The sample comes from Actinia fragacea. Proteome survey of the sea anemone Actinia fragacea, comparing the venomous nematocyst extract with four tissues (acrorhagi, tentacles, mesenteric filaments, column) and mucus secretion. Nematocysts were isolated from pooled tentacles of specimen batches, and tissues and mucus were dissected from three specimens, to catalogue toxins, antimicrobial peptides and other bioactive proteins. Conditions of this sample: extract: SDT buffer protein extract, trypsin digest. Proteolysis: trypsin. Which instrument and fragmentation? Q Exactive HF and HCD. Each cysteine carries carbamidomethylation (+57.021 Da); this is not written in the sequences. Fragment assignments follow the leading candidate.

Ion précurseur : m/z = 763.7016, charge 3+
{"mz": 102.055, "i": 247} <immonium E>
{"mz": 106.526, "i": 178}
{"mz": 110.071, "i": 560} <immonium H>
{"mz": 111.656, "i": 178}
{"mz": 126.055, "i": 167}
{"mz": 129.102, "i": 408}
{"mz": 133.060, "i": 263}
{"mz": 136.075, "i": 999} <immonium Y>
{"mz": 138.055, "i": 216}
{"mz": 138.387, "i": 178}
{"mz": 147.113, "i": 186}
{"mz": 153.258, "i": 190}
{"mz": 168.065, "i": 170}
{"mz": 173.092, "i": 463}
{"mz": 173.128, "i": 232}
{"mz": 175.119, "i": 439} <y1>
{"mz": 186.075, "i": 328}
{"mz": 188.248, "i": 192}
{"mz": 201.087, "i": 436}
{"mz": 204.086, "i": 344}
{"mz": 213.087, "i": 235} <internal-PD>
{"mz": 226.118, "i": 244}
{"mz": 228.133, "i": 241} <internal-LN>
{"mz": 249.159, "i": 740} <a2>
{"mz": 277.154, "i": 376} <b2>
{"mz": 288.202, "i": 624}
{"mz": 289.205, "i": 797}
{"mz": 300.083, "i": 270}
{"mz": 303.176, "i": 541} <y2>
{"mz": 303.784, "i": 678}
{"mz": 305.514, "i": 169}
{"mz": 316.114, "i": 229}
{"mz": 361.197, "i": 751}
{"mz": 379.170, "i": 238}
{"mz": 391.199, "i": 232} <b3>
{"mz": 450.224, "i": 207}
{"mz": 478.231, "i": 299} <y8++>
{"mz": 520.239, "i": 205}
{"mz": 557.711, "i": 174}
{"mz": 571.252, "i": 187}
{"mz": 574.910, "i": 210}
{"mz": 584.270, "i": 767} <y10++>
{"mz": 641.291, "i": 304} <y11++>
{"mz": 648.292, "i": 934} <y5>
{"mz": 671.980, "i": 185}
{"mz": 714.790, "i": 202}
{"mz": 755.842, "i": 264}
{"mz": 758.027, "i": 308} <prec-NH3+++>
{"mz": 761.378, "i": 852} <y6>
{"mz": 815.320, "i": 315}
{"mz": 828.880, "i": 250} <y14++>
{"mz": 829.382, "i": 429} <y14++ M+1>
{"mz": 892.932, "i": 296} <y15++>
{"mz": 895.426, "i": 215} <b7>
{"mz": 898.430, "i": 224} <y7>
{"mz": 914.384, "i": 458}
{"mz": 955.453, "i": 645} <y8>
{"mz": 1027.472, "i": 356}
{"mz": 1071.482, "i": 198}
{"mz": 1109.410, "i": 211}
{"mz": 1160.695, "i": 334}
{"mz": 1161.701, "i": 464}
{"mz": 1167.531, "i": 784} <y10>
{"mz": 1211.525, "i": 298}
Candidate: YLNNKFDLNPDGHLSEEQR
Assignment confidence: near certain
Molecular formula: C99H149N29O34; Precursor error: +0.3 ppm; Intensity explained: 47%; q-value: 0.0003; Source protein: Failed axon connections homolog (LOC116292858, A0A6P8HM51); Location: 132-150